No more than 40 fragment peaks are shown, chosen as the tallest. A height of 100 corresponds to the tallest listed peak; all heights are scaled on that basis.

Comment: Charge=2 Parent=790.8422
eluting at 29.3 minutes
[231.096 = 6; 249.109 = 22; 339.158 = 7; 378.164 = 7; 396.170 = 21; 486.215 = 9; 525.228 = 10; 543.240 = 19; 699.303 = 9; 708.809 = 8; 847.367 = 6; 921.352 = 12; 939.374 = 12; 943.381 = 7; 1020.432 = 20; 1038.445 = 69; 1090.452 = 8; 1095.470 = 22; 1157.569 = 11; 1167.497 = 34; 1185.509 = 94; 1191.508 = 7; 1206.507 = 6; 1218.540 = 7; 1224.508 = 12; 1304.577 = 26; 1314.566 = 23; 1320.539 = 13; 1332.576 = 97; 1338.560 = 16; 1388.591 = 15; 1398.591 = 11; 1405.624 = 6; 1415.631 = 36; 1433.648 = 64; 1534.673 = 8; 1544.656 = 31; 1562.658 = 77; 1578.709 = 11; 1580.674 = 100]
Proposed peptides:
1. ELNEGGSHDVFFTE - firm
Monoisotopic mass: 1579.6791 Da | Matched intensity: 79% | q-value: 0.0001 | Protein: Tubulin alpha chain (PDIGIT_LOCUS4591, A0A9W4UB85) | Location: 43-56 | Taxon: Periconia digitata | Precursor neutral mass: 1579.670 Da | Specificity: one end was not made by the enzyme | Residues the ladder does not order: E1-L2, G6-D9
Fragment ions: parent+ 1580.674, b(12)+ 1332.576, b(11)+ 1185.509, b(10)+ 1038.445, b(13)+ 1433.648, b(13)-H2O+ 1415.631, b(11)-H2O+ 1167.497, a(12)+ 1304.577, b(12)-H2O+ 1314.566, y(2)+ 249.109, y(10)+ 1095.470, y(3)+ 396.170, b(10)-H2O+ 1020.432, b(5)+ 543.240, y(12)+ 1338.560, y(12)-H2O+ 1320.539, b(9)-H2O+ 921.352, b(9)+ 939.374, y(11)+ 1224.508, b(5)-H2O+ 525.228, b(4)+ 486.215, b(13)-NH3++ 708.809, y(3)-H2O+ 378.164, b(3)-H2O+ 339.158, y(11)-H2O+ 1206.507, a(13)+ 1405.624, y(2)-H2O+ 231.096

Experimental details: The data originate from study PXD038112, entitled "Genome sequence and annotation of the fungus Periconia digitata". The analysed material came from Periconia digitata. The sample: strain: Y3 (CNCM I-4278); material: mycelium. Digestion: trypsin. Acquisition instrument: timsTOF Pro.